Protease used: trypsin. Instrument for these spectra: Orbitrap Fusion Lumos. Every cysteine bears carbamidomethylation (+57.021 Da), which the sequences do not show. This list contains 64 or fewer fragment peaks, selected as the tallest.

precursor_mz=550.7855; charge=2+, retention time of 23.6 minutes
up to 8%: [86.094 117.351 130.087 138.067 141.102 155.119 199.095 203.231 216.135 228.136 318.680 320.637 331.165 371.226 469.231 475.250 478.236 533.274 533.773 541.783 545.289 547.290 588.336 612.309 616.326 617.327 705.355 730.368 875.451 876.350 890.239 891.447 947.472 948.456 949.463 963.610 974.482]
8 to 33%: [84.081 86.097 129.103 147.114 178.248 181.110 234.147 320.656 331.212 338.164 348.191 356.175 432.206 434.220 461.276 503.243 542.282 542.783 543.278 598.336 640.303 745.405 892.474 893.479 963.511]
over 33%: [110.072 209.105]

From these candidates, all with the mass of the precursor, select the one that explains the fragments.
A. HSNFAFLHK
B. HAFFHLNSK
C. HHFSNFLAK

Answer: B (HAFFHLNSK).

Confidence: high, 99%
Peaks accounted for: {"K-NH3 immonium": 84.081, "L/I immonium": 86.097, "H immonium": 110.072, "y_1-H2O": 129.103, "y_1-NH3": 130.087, "y_1": 147.114, "a_2": 181.110, "b_2": 209.105, "y_2-H2O": 216.135, "int. LN": 228.136, "y_2": 234.147, "b_5^2+": 320.656, "y_3-NH3": 331.165, "b_3-H2O": 338.164, "y_3": 348.191, "b_3": 356.175, "int. FFH": 432.206, "b_7^2+": 434.220, "y_4": 461.276, "a_4": 475.250, "b_4": 503.243, "precursor-H2O^2+": 541.783, "precursor-NH3^2+": 542.282, "int. FFHL": 545.289, "y_5": 598.336, "a_5": 612.309, "b_5": 640.303, "y_6": 745.405, "y_7-NH3": 875.451, "y_7": 892.474, "y_8": 963.511}